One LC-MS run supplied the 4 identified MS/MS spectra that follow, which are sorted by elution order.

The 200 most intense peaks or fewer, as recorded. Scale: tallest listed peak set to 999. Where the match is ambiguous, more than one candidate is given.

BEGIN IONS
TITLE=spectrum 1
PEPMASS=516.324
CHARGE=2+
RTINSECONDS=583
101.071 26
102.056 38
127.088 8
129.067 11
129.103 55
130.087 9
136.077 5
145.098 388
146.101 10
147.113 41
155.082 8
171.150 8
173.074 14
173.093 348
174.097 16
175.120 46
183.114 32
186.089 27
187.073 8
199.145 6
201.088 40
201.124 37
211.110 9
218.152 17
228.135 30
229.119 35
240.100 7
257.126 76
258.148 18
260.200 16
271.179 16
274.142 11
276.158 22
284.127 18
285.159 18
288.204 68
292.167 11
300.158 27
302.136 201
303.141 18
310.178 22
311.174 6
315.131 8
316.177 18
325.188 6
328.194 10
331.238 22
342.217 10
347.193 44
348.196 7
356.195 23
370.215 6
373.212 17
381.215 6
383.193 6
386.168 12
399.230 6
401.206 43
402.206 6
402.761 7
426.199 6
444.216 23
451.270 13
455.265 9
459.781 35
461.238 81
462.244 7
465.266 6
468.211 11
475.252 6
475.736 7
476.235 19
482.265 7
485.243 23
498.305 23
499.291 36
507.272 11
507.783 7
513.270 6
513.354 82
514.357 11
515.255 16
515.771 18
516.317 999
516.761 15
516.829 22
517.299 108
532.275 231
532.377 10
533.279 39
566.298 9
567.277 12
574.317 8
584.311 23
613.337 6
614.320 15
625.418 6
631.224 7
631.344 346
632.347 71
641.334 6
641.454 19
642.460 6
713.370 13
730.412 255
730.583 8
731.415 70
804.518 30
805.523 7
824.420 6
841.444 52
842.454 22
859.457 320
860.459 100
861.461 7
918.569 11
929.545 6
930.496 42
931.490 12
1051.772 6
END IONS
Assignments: 136.077 imm(Y); 175.120 y(1)+; 211.110 b(2)-NH3+; 228.135 b(2)+; 300.158 b(5)-NH3++; 402.761 y(6)++; 451.270 y(7)-NH3++; 459.781 y(7)++; 513.354 y(4)+; 514.357 y(4)+ M+1; 641.454 y(5)+; 642.460 y(5)+ M+1; 804.518 y(6)+; 805.523 y(6)+ M+1; 918.569 y(7)+
Candidate: LNYKPLKR
Confidence in the match: probable, 85%
Not ruled out: -

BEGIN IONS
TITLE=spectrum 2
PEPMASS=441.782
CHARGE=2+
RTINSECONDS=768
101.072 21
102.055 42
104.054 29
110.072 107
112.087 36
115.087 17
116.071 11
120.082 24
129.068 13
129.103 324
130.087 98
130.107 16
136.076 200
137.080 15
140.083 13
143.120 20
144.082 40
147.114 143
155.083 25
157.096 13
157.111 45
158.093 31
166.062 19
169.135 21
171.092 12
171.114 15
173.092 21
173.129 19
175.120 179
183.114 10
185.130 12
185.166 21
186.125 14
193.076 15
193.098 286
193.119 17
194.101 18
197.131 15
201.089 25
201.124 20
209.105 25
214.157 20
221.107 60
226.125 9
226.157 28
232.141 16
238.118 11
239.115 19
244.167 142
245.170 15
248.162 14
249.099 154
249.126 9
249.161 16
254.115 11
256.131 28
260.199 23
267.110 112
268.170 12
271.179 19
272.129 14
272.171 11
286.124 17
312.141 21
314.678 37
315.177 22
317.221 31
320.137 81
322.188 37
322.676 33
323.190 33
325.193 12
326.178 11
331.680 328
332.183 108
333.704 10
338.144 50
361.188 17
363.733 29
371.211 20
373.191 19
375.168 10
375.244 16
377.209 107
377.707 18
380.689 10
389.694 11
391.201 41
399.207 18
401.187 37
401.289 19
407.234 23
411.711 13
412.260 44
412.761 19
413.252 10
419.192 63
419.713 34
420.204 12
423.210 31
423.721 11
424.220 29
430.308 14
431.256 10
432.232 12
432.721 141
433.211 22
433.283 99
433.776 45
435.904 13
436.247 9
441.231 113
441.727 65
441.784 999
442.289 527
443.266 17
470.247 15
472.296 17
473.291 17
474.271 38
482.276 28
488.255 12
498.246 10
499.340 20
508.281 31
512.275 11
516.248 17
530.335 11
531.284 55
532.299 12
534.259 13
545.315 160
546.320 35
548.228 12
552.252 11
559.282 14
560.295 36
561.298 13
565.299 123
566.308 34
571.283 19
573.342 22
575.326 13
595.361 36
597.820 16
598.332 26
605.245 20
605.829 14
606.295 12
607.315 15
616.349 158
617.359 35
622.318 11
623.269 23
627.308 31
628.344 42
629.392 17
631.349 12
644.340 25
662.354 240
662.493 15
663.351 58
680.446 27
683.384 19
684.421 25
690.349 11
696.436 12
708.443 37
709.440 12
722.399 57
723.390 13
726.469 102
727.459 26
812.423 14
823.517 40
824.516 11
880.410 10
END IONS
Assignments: 102.055 imm(E); 112.087 imm(R-NH3); 157.111 y(1)-H2O+; 158.093 y(1)-NH3+; 175.120 y(1)+; 271.179 y(2)-NH3+; 363.733 y(6)++; 401.289 y(3)+; 441.784 precursor++; 442.289 precursor++ M+1; 482.276 b(4)+; 530.335 y(4)+; 595.361 b(5)+; 680.446 a(6)+; 708.443 b(6)+; 709.440 b(6)+ M+1
Candidate: RPVEILR
Confidence in the match: probable, 90%
Not ruled out: -
Likely interfering peptide: GYPGTYPK [z=2] - 147.114 y(1)+; 244.167 y(2)+; 375.168 b(4)+; 407.234 y(3)+; 508.281 y(4)+; 565.299 y(5)+; 662.354 y(6)+

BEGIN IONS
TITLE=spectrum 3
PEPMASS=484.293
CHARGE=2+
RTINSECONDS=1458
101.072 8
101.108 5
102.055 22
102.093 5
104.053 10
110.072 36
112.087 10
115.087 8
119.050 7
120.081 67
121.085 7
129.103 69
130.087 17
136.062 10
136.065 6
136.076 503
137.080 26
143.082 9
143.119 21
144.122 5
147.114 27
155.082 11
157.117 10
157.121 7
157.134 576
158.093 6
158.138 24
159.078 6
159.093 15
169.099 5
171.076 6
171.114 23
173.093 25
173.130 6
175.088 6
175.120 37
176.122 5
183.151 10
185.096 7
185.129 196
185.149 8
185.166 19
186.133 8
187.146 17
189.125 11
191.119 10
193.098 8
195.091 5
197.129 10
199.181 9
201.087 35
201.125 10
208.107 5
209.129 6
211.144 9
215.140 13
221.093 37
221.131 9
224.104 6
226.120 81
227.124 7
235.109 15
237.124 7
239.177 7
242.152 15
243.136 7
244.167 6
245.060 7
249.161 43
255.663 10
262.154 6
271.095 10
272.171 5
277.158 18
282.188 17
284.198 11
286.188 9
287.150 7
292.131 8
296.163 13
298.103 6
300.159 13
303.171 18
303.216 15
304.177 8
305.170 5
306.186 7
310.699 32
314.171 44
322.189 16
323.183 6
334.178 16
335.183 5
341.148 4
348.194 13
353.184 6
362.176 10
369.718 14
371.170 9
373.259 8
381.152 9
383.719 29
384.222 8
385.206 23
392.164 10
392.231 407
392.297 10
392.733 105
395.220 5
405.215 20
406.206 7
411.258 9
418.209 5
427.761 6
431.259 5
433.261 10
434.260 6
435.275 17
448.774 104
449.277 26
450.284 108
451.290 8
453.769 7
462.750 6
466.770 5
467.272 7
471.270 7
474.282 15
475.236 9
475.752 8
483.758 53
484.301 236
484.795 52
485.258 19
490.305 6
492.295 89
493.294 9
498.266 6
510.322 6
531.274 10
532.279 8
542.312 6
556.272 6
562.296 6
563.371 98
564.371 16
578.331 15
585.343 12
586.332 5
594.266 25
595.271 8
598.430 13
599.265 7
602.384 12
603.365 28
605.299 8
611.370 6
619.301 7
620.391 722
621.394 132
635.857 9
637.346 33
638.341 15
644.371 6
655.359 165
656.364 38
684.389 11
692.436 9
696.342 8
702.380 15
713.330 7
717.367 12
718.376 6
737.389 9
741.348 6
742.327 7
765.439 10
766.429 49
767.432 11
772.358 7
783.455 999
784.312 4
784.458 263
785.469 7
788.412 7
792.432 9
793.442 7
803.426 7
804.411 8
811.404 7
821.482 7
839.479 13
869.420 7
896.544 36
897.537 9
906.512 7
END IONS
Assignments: 101.108 imm(K); 112.087 imm(R-NH3); 120.081 imm(F); 121.085 imm(F) M+1; 129.103 y(1)-H2O+; 130.087 y(1)-NH3+; 136.076 imm(Y); 137.080 imm(Y) M+1; 143.119 int(GL-CO); 144.122 int(GL-CO) M+1; 147.114 y(1)+; 157.134 a(2)+; 158.138 a(2)+ M+1; 171.114 int(GL); 185.129 b(2)+; 186.133 b(2)+ M+1; 193.098 int(YG-CO); 221.093 int(YG); 249.161 int(LY-CO); 277.158 int(LY); 282.188 y(4)++; 286.188 y(2)-NH3+; 303.216 y(2)+; 304.177 int(FR); 310.699 y(5)++; 334.178 int(LYG); 335.183 int(LYG) M+1; 348.194 b(3)+; 383.719 y(6)-NH3++; 384.222 y(6)-NH3++ M+1; 392.231 y(6)++; 392.733 y(6)++ M+1; 405.215 b(4)+; 433.261 y(3)-NH3+; 448.774 y(7)++; 449.277 y(7)++ M+1; 450.284 y(3)+; 451.290 y(3)+ M+1; 474.282 int(GLFR); 563.371 y(4)+; 564.371 y(4)+ M+1; 603.365 y(5)-NH3+; 620.391 y(5)+; 621.394 y(5)+ M+1; 766.429 y(6)-NH3+; 767.432 y(6)-NH3+ M+1; 783.455 y(6)+; 784.458 y(6)+ M+1; 896.544 y(7)+
Candidate: ALYGLFRK
Confidence in the match: secure, 99%
Not ruled out: -

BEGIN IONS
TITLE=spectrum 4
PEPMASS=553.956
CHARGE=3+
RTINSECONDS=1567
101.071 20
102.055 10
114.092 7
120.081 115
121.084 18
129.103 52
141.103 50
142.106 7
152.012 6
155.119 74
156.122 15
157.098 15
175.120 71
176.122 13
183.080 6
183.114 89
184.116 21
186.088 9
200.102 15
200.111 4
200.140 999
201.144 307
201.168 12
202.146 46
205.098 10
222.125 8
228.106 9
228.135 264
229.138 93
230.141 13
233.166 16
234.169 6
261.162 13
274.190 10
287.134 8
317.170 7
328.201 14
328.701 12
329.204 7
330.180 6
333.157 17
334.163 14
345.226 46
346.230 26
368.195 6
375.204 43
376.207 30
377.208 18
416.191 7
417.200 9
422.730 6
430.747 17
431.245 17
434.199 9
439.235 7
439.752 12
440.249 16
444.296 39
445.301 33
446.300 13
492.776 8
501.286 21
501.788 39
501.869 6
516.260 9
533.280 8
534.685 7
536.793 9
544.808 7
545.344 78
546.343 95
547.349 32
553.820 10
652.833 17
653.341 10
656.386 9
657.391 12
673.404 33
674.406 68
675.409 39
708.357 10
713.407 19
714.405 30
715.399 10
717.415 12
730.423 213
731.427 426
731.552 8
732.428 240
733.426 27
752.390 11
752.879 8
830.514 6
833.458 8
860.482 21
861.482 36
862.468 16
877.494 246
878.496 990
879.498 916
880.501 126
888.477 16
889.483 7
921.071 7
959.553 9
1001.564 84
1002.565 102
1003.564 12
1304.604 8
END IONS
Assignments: 101.071 imm(Q); 102.055 imm(E); 129.103 a(2)+; 157.098 b(2)+; 200.140 a(3)+; 201.144 a(3)+ M+1; 202.146 a(3)+ M+2; 228.135 b(3)+; 229.138 b(3)+ M+1; 230.141 b(3)+ M+2; 287.134 int(AQS); 652.833 y(11)++; 653.341 y(11)++ M+1; 708.357 y(12)-NH3++; 717.415 y(6)+; 752.390 y(13)++; 830.514 y(7)+; 959.553 y(8)+
Candidate: GVAQSEEEIEEIAKK
Confidence in the match: probable, 90%
Not ruled out: -
Likely interfering peptide: NIFGQTVAVR [z=2] - 175.120 y(1)+; 274.190 y(2)+; 345.226 y(3)+; 375.204 b(3)+; 444.296 y(4)+; 545.344 y(5)+; 673.404 y(6)+; 730.423 y(7)+; 877.494 y(8)+

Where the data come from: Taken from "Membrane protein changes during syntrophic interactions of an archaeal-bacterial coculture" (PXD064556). The study's record names Nitratidesulfovibrio vulgaris str. Hildenborough and Methanococcus maripaludis S2. Conditions of this sample: material: whole cells; medium: CCMA medium, anaerobic, 37 °C; time: stationary phase. Proteins were digested with trypsin. Note that the data were acquired on Orbitrap Exploris 480 with HCD fragmentation.